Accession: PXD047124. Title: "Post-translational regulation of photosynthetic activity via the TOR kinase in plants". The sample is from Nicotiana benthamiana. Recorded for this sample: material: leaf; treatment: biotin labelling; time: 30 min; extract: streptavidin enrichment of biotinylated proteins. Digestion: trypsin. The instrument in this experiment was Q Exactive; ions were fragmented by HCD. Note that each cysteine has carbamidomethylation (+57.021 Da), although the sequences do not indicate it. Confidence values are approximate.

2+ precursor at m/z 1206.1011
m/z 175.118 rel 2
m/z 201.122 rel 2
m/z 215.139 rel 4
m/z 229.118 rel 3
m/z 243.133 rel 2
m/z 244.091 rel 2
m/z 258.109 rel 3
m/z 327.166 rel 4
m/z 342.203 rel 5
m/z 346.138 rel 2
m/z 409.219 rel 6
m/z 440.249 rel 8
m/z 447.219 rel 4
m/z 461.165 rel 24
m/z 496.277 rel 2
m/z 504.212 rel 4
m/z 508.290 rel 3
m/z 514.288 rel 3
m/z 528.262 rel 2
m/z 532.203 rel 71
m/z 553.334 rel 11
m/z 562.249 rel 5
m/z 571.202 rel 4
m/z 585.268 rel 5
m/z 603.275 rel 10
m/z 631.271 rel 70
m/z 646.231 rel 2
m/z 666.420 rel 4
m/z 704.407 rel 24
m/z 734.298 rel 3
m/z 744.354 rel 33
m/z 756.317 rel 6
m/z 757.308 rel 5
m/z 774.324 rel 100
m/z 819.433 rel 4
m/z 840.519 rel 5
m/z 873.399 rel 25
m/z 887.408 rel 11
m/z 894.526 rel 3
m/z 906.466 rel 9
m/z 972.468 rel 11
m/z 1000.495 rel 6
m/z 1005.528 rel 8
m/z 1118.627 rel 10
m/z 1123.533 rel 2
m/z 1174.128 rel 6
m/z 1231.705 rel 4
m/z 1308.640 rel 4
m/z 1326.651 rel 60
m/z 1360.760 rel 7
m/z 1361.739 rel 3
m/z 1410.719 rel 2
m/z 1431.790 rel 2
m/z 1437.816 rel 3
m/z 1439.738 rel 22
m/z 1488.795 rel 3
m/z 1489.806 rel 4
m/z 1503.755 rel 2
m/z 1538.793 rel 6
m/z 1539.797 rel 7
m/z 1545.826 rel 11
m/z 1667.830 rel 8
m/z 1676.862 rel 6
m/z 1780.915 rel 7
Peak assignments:
y4: 447.219
y5: 562.249
y7: 774.324
y8: 887.408
y9: 1000.495
y12: 1326.651
y13: 1439.738
y14: 1538.793
y15: 1667.830
y16: 1780.915
b3: 346.138
b4: 461.165
b5: 532.203
b6: 631.271
b7: 744.354
b8: 873.399
b9: 972.468
y7-H2O: 756.317
y7-NH3: 757.308
y12-H2O: 1308.640
a6: 603.275
int EV-CO: 201.122
int IE-CO: 215.139
int EV: 229.118
int IE: 243.133
int NE: 244.091
int ADA: 258.109
int PTQ: 327.166
int VIE: 342.203
int LPTQ: 440.249
int PTQLI: 553.334
int PDDNE: 571.202
y14 iso1: 1539.797
Call: [Gln->pyro-Glu]-QYADAVIEVLPTQLIPDDNEGK (prob. 99%)
Modified residues: cyclisation to pyroglutamate on the N-terminus
Share of listed intensity explained: 78%
Bonds covered: 13 of 21
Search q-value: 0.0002
Measured neutral mass: 2410.188 Da